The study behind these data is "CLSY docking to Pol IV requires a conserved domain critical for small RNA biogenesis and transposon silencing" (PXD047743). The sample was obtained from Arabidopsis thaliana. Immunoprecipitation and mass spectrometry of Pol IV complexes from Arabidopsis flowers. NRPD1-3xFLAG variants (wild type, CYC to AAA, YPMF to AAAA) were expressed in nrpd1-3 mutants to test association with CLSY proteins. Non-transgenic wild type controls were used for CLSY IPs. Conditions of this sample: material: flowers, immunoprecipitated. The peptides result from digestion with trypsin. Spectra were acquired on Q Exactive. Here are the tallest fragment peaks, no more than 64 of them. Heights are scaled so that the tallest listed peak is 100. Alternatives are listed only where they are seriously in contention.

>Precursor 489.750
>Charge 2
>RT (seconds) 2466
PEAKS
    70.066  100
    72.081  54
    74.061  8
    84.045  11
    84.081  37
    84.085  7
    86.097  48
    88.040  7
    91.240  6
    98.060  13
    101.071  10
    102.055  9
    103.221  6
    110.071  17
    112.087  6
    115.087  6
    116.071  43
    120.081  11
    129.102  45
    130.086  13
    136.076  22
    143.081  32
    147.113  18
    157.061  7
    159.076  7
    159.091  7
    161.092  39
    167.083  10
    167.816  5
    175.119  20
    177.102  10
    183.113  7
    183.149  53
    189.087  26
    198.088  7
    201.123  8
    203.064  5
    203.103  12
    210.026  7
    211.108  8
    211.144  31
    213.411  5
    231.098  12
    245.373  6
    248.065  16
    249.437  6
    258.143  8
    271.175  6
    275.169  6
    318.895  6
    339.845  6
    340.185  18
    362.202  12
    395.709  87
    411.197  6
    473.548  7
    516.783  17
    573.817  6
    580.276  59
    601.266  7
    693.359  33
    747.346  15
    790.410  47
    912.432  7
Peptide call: STPLSMSQK (0.99)
PTMs: none
Formula: C40H71N11O15S
Explained intensity: 59%
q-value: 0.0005
Observed mass: 977.485 Da
Stretches of unproven order: S1-T2, S5-M6
Peak annotations: y1 +K (147.113) | y2 +Q (275.169) | y3 +S (362.202) | y5 +SM (580.276) | y6 +L (693.359) | y7 +P (790.410) | y7^2 (395.709) | b2 +ST (189.087) | y1-H2O (129.102) | y1-NH3 (130.086) | a2 (161.092) | a3 (258.143) | int. LS-H2O (183.113) | int. PL-CO (183.149) | int. LS (201.123) | int. PL (211.144) | immonium P (70.066) | immonium T (74.061) | immonium Q-NH3 (84.045) | immonium K-NH3 (84.081) | immonium L/I (86.097) | immonium Q (101.071)